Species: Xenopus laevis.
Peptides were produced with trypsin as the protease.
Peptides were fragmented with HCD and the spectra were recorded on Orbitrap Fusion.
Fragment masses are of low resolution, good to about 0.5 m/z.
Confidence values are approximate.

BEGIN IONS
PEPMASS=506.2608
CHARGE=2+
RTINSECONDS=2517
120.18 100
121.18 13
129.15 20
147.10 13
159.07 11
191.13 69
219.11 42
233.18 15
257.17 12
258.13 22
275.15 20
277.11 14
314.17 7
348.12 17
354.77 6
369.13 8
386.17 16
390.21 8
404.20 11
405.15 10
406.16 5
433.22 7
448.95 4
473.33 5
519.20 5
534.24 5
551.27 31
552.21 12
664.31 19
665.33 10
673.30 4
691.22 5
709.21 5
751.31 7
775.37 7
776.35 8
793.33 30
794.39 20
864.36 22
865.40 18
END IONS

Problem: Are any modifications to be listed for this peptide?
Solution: None to report.

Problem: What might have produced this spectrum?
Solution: FAEIFEQK
Confidence: firm

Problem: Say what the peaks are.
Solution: y1 = 147.10; y2 = 275.15; y3 = 404.20; y4 = 551.27; y5 = 664.31; y6 = 793.33; y7 = 864.36; b2 = 219.11; b3 = 348.12; b7 = 865.40; y1-H2O = 129.15; y2-H2O = 257.17; y2-NH3 = 258.13; y3-H2O = 386.17; y4-NH3 = 534.24; y6-H2O = 775.37; y6-NH3 = 776.35; a2 = 191.13; y4 isotope = 552.21; y5 isotope = 665.33; y6 isotope = 794.39

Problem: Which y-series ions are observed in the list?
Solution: y1, y2, y3, y4, y5, y6 and y7.

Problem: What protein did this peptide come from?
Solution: Cytosol aminopeptidase (lap3.L, A0A974I2Y8), residues 214 to 221.

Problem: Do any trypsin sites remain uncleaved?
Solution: Count: 0.

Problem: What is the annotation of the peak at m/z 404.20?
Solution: The signal at m/z 404.20 corresponds to y3, namely the last 3 residues (EQK), charge 1+.